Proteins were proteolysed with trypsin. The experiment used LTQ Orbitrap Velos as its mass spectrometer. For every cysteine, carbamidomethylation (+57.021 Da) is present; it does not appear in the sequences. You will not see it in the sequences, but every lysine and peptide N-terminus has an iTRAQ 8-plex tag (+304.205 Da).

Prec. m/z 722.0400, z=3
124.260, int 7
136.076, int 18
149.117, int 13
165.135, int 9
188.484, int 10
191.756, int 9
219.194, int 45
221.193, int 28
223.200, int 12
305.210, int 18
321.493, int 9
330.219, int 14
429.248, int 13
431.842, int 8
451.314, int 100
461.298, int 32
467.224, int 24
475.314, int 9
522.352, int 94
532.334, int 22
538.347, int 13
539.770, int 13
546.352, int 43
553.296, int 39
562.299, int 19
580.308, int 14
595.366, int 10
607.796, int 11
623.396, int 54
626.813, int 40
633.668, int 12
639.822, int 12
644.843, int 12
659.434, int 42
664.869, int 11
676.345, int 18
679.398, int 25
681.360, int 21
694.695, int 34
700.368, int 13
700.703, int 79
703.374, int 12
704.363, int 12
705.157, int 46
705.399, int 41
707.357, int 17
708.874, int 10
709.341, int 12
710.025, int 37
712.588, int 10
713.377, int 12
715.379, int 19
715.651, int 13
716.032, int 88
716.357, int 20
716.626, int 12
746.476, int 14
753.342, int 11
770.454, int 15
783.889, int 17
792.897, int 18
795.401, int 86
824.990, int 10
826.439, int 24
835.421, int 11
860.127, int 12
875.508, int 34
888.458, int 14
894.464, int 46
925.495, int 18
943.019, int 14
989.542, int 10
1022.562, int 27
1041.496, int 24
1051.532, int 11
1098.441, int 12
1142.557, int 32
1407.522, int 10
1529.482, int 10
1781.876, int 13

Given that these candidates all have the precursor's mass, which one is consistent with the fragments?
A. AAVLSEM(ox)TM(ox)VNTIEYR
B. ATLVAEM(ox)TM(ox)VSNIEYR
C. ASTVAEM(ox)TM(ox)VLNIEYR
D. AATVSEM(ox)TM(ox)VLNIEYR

AAVLSEM(ox)TM(ox)VNTIEYR, choice A. Number of matched b and y ions: 13 for A, 2 for B, 2 for C and 2 for D.

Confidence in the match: confident, 99%
Fragment annotation: y3 = 467.224, y4 = 580.308, y5 = 681.360, y6 = 795.401, y7 = 894.464, y8 = 1041.496, y9 = 1142.557, y12 2+ = 753.342, b3 = 546.352, b4 = 659.434, b5 = 746.476, b6 = 875.508, b7 = 1022.562, y4-H2O = 562.299, precursor-CH4SO 3+ = 700.703, precursor-H2O 3+ = 716.032, precursor-NH3 3+ = 716.357, immonium Y = 136.076, cleaved tag = 305.210